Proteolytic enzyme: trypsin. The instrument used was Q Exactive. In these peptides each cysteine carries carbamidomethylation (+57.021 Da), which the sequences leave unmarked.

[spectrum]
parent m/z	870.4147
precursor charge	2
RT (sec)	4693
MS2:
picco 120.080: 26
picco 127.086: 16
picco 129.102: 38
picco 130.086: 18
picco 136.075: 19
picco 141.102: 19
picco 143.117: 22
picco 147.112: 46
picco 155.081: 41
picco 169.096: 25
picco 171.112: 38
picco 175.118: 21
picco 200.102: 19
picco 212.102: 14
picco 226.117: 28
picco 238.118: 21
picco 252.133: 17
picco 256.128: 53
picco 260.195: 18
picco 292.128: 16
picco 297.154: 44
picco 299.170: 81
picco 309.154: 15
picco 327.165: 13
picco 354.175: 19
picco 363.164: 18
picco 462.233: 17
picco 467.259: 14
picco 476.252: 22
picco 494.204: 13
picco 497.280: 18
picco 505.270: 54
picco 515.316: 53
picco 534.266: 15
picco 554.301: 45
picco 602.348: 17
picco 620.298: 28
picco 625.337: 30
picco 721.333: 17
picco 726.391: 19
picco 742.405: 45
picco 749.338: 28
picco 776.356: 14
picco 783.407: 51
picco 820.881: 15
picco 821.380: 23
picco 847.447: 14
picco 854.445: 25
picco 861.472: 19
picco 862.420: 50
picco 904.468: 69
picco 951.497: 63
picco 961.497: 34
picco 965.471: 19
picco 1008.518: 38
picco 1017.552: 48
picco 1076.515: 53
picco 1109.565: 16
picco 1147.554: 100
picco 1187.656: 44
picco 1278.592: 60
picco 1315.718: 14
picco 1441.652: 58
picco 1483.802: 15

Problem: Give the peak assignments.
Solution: 147.112 (y1 +K) | 505.270 (y4 +SRD) | 620.298 (y5 +D) | 749.338 (y6 +E) | 862.420 (y7 +L) | 961.497 (y8 +V) | 1076.515 (y9 +D) | 1147.554 (y10 +A) | 1278.592 (y11 +M) | 1441.652 (y12 +Y) | 721.333 (y12²⁺) | 820.881 (y14²⁺ +AQ) | 171.112 (b2 +VA) | 299.170 (b3 +Q) | 462.233 (b4 +Y) | 129.102 (y1-H2O) | 130.086 (y1-NH3) | 776.356 (y13-H2O²⁺) | 143.117 (a2) | 363.164 (internal AQY) | 494.204 (internal AQYM) | 136.075 (imm. Y) | 821.380 (y14²⁺ isotope)

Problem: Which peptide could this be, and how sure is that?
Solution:
#1 VAQYMADVLEDSRDK (0.99)

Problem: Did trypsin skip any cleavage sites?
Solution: After R13; 1 in total.